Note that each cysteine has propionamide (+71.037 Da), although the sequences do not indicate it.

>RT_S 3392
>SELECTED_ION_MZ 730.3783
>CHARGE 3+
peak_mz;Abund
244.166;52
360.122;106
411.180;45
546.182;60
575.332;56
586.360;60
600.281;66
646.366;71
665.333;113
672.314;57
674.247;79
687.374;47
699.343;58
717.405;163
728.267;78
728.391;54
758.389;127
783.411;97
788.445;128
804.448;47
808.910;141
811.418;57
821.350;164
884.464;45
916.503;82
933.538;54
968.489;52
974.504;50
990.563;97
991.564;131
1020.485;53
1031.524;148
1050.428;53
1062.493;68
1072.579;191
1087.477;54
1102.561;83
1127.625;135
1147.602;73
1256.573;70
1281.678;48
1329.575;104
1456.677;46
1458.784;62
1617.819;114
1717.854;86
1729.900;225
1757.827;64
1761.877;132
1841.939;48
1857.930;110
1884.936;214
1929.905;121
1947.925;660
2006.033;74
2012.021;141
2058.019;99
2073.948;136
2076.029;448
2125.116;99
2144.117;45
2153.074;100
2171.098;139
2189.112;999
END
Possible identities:
#1 LKGEMM(ox)DLQHGSLFLQTPK [low, 50%]
#2 LKGEM(ox)MDLQHGSLFLQTPK [low, 50%]
Protein: L-lactate dehydrogenase B chain (LDHB, P07195)
Protein positions: 59-77
Species: Homo sapiens
Observed mass: 2188.113 Da
Identified fragments (top candidate): 244.166 is y2 | 411.180 is b7²⁺ | 586.360 is y5 | 600.281 is b10²⁺ | 672.314 is b12²⁺ | 821.350 is b7 | 916.503 is y8-NH3 | 933.538 is y8 | 990.563 is y9 | 1062.493 is b9 | 1127.625 is y10 | 1256.573 is b11 | 1456.677 is b13 | 1761.877 is y15 | 1929.905 is y17-H2O | 1947.925 is y17 | 2012.021 is y18-CH4SO | 2058.019 is y18-H2O | 2076.029 is y18 | 2189.112 is p

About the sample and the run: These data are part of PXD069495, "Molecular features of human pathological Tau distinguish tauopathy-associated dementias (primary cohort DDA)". Material from Homo sapiens was analysed. The sample: material: cerebral cortex; clinical group: Alzheimer disease; extract: sarkosyl-insoluble fraction. Protein digestion was performed with trypsin. The peptides were measured on timsTOF Pro.